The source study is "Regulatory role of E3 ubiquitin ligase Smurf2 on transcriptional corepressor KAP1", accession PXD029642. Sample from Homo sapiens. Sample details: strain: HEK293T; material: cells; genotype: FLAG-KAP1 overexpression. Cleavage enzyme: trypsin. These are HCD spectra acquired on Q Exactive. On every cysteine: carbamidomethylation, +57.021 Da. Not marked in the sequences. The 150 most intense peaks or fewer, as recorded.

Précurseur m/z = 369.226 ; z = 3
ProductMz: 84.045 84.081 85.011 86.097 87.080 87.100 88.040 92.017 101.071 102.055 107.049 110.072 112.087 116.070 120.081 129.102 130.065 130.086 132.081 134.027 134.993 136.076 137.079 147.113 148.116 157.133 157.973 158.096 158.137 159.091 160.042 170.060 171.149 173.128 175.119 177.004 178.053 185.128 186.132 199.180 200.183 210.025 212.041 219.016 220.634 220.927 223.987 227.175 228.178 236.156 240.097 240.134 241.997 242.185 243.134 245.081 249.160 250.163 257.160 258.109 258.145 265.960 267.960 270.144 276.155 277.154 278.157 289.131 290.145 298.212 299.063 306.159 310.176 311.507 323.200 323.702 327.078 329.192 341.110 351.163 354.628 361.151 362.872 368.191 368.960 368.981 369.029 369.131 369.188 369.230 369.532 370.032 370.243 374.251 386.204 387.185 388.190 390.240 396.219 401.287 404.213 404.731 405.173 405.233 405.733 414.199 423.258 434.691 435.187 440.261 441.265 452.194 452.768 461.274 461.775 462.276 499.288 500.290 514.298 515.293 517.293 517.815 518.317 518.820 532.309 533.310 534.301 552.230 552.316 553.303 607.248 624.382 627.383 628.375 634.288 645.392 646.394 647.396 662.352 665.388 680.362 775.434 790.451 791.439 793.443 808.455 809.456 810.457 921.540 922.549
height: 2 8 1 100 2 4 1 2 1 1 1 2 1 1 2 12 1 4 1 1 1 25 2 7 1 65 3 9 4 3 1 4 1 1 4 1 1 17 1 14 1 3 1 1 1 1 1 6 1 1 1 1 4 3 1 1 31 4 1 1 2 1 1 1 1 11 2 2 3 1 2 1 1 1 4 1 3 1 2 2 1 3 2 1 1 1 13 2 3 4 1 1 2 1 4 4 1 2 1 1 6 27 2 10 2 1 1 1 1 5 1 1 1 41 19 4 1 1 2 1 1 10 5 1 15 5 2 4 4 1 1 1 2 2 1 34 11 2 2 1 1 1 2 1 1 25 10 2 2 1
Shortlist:
  ALLYLKQEK	0.99
Chemical formula: C52H88N12O14
Calculated monoisotopic mass: 1104.6543 Da
Explained intensity: 78%
Cleavages seen: 8 of 8
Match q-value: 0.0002
Protein match: Zinc finger protein 1 homolog (ZFP1, Q6P2D0)
Protein positions: 140-148
Protein's organism: Homo sapiens
Observed mass: 1104.656 Da
Order taken from the database: none
Identified fragments: y1 147.113; y2 276.155; y3 404.213; y4 532.309; y5 645.392; y5^2 323.200; y6 808.455; y6^2 404.731; y7 921.540; y8^2 517.815; b2 185.128; b3 298.212; b4 461.274; y1-H2O 129.102; y1-NH3 130.086; y2-H2O 258.145; y3-H2O 386.204; y3-NH3 387.185; y4-H2O 514.298; y5-H2O 627.383; y6-H2O 790.451; y6-NH3^2 396.219; a2 157.133; LL-CO internal 199.180; LL internal 227.175; QE-H2O internal 240.097; LK internal 242.185; LY-CO internal 249.160; KQ internal 257.160; QE internal 258.109; LY internal 277.154; LKQ internal 370.243; LLY internal 390.240; LKQE internal 499.288; YLKQ internal 533.310; imm E-H2O 84.045; imm K-NH3 84.081; imm L/I 86.097; imm Q 101.071; imm E 102.055; imm Y 136.076; imm L/I+i 87.100; imm Y+i 137.079; y1+i 148.116; a2+i 158.137; b2+i 186.132; LL-CO internal+i 200.183; LL internal+i 228.178; LY-CO internal+i 250.163; LY internal+i 278.157; y5^2+i 323.702; y3-NH3+i 388.190; y6^2+i 405.233; y6^2+2i 405.733; b4+i 462.276; LKQE internal+i 500.290; y8^2+i 518.317; y8^2+2i 518.820; y5+i 646.394; y5+2i 647.396; y6+i 809.456; y6+2i 810.457; y7+i 922.549